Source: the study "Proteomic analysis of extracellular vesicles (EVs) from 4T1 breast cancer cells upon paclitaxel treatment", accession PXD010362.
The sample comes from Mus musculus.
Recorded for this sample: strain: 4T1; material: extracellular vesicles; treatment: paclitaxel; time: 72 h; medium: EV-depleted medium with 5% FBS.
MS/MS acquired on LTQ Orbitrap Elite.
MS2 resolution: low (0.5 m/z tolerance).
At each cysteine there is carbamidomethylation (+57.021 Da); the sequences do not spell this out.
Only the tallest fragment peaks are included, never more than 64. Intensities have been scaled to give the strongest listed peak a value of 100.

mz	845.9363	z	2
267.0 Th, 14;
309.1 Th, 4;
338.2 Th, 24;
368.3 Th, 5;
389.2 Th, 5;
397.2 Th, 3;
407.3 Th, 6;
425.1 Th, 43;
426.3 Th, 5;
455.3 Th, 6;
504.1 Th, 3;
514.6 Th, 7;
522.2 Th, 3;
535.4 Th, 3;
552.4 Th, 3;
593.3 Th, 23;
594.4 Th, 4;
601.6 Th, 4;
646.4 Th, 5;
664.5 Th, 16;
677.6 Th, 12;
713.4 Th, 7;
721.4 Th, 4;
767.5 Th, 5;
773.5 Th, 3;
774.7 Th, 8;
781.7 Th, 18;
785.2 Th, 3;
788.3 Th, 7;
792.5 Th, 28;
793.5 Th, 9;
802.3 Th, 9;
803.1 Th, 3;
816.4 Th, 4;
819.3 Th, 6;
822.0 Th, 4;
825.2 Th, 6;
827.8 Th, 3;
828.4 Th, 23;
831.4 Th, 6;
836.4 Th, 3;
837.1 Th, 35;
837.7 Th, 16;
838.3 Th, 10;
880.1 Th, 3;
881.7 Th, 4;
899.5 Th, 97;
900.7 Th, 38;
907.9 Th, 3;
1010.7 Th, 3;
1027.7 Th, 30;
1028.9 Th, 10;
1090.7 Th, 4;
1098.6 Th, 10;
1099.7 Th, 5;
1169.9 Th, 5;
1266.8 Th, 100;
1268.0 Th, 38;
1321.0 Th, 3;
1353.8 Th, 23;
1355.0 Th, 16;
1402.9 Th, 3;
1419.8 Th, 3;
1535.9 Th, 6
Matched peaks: 802.3 [y7]; 899.5 [y8 +P]; 1027.7 [y9 +K]; 1098.6 [y10 +A]; 1266.8 [y12 +PA]; 1353.8 [y13 +S]; 677.6 [y13^2]; 781.7 [y15^2 +HA]; 267.0 [b2 +(ac)-SH]; 338.2 [b3 +A]; 425.1 [b4 +S]; 522.2 [b5 +P]; 593.3 [b6 +A]; 664.5 [b7 +A]; 792.5 [b8 +K]; 1090.7 [b11 +PSN]; 1419.8 [b14 +SKN]; 368.3 [y3-H2O]; 407.3 [b4-H2O]; 504.1 [b5-H2O]; 646.4 [b7-H2O]; 1402.9 [b14-NH3]; 397.2 [a4]; 837.1 [precursor-H2O^2]; 426.3 [b4 M+1]; 594.4 [b6 M+1]; 793.5 [b8 M+1]; 1028.9 [y9 M+1]; 1099.7 [y10 M+1]; 1268.0 [y12 M+1]; 1355.0 [y13 M+1]
Matches:
1. (ac)-SHASPAAKPSNSKNPR	high
Formula: C70H115N25O24; Intensity explained: 74%; Bonds covered: 11 of 15; Species: Mus musculus